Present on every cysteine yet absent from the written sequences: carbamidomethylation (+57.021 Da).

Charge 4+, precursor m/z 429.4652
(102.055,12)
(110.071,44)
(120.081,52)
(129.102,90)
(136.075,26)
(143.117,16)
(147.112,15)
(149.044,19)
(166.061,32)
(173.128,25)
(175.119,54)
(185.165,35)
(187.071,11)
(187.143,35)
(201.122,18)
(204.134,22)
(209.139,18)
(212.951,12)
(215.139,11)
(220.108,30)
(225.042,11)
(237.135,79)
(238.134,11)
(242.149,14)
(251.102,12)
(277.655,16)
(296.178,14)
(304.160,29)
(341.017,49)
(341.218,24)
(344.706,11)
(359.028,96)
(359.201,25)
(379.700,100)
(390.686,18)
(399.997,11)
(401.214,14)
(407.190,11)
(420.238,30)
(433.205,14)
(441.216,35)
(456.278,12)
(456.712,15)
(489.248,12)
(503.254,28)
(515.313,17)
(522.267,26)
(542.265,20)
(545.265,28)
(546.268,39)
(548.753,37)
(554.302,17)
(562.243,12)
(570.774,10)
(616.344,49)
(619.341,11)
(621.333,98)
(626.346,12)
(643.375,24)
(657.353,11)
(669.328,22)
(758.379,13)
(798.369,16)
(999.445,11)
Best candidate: VIKDYPSNEDLHER
Chance of being right: 0.99
Mass error: -0.3 ppm
Explained intensity: 24%
Bonds covered: 10 of 13
Neutral mass: 1713.832 Da
Residues whose order the peaks leave open: V1-D4
Marked peaks: {"y1+": 175.119, "imm(H)": 110.071, "y9++": 548.753, "a2+": 185.165, "y3+": 441.216, "y2+": 304.160, "imm(Y)": 136.075, "y5+": 669.328, "y6-H2O++": 390.686, "y4+": 554.302, "y4++": 277.655, "y6+": 798.369, "y7++": 456.712, "b4+": 456.278, "imm(E)": 102.055, "internal KDY": 407.190, "y8+": 999.445, "b5+": 619.341}

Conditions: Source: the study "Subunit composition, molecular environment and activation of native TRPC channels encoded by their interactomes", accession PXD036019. The study's record names Mus musculus and Rattus norvegicus. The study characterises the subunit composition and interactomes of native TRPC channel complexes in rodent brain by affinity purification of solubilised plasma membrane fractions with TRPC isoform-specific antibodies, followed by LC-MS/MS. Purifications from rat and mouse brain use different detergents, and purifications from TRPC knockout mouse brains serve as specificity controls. Sample conditions: material: brain plasma membrane-enriched fraction; genotype: TRPC1 knockout; treatment: affinity purification with anti-TRPC1 antibodies (1A+1B); extract: solubilised in ComplexioLyte CL-91. Digestion of the proteins employed trypsin.